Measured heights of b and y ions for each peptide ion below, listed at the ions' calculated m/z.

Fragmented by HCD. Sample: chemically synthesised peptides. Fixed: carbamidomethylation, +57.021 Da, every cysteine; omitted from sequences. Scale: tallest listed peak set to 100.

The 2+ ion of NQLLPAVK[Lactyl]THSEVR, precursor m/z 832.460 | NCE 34
175.119;16 "y1"
243.109;52 "b2"
274.187;9 "y2"
356.193;43 "b3"
403.230;1 "y3"
469.277;2 "b4"
598.325;12 "y10²⁺"
627.321;2 "y5"
654.867;1 "y11²⁺"
728.369;5 "y6"
928.485;6 "y7"
1027.553;5 "y8"
1098.590;4 "y9"
1195.643;100 "y10"
1308.727;13 "y11"
1421.811;7 "y12"

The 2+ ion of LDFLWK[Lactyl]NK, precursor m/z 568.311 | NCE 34
147.113;2 "y1"
229.118;62 "b2"
261.156;5 "y2"
324.179;8 "y4²⁺"
376.187;31 "b3"
647.351;100 "y4"
760.435;24 "y5"
907.504;9 "y6"

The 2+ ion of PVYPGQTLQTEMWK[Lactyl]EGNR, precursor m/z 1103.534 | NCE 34
175.119;25 "y1"
197.128;100 "b2"
346.183;32 "y3"
360.192;24 "b3"
475.226;30 "y4"
642.325;5 "b6"
675.342;23 "y5"
743.372;6 "b7"
861.421;32 "y6"
923.941;32 "y15²⁺"
992.462;32 "y7"
1005.473;15 "y16²⁺"
1121.504;31 "y8"
1222.552;67 "y9"
1350.611;64 "y10"
1463.695;48 "y11"
1531.725;4 "b13"
1564.742;45 "y12"
1692.801;8 "y13"
1749.823;19 "y14"
1846.875;61 "y15"

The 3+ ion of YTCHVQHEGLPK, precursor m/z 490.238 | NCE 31
147.113;28 "y1"
179.128;1 "y3²⁺"
244.166;100 "y2"
265.118;17 "b2"
272.160;1 "y5²⁺"
281.608;1 "b4²⁺"
340.690;10 "y6²⁺"
357.250;4 "y3"
395.171;2 "b6²⁺"
404.719;1 "y7²⁺"
414.271;17 "y4"
454.253;5 "y8²⁺"
463.701;6 "b7²⁺"
522.783;27 "y9²⁺"
528.222;6 "b8²⁺"
543.314;14 "y5"
556.733;31 "b9²⁺"
562.208;5 "b4"
602.798;31 "y10²⁺"
613.275;9 "b10²⁺"
653.322;38 "y11²⁺"
661.276;6 "b5"
661.801;1 "b11²⁺"
680.373;14 "y6"
789.335;6 "b6"
808.431;10 "y7"
907.500;11 "y8"
926.394;1 "b7"
1044.558;6 "y9"
1055.436;1 "b8"
1112.458;2 "b9"
1225.542;1 "b10"

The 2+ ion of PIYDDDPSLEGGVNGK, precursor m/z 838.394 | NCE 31
147.113;9 "y1"
204.134;20 "y2"
211.144;100 "b2"
318.177;29 "y3"
374.207;14 "b3"
417.246;6 "y4"
474.267;10 "y5"
479.254;1 "y10²⁺"
489.234;15 "b4"
531.289;33 "y6"
604.261;12 "b5"
660.331;20 "y7"
719.288;24 "b6"
733.326;2 "y14²⁺"
773.415;8 "y8"
860.447;9 "y9"
903.373;1 "b8"
957.500;78 "y10"
1016.457;1 "b9"
1072.527;14 "y11"
1145.500;2 "b10"
1187.554;10 "y12"
1259.543;1 "b12"
1302.581;18 "y13"
1358.611;2 "b13"
1465.644;38 "y14"
1472.654;1 "b14"
1578.728;3 "y15"

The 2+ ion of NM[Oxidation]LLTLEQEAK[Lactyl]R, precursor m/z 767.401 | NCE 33
175.119;17 "y1"
262.086;100 "b2"
375.170;48 "b3"
375.235;5 "y2"
446.272;10 "y3"
488.254;6 "b4"
575.315;8 "y4"
589.301;3 "b5"
703.373;21 "y5"
831.428;1 "b7"
832.416;39 "y6"
945.500;40 "y7"
1046.548;91 "y8"
1159.632;56 "y9"
1272.716;40 "y10"

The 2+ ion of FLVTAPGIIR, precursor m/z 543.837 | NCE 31
175.119;14 "y1"
261.160;86 "b2"
278.184;7 "y5²⁺"
288.203;5 "y2"
313.703;2 "y6²⁺"
360.228;5 "b3"
364.227;1 "y7²⁺"
401.287;1 "y3"
461.276;3 "b4"
532.313;1 "b5"
555.361;69 "y5"
626.398;27 "y6"
727.446;100 "y7"
826.515;87 "y8"
939.599;6 "y9"